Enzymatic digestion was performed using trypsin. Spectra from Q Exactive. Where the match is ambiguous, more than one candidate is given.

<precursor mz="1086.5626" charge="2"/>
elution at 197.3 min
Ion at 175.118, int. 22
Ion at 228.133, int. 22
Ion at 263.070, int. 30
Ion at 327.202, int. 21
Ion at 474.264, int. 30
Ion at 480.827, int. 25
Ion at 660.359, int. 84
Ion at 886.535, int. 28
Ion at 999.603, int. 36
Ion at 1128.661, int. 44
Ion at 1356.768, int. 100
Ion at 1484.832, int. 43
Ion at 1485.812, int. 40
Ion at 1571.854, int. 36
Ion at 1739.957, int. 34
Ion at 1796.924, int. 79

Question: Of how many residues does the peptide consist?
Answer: 20 amino acid residues.

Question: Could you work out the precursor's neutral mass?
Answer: A neutral mass of 2171.111 Da follows from (m/z − 1.00728) × 2.

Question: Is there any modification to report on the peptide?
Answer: Yes. Mods: oxidation on M1.

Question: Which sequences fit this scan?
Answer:
- M(ox)DLGPASQEVELLLSVEGIR: 0.99

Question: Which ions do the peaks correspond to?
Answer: y1+ (175.12); b2+ (263.07); y4+ (474.26); y6+ (660.36); y8+ (886.54); y9+ (999.60); y10+ (1128.66); y12+ (1356.77); y13+ (1484.83); y14+ (1571.85); y16+ (1739.96)

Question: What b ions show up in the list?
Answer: b2.

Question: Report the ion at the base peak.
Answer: The signal at m/z 1356.768 is annotated y12+: the last 12 residues (EVELLLSVEGIR), charge 1+.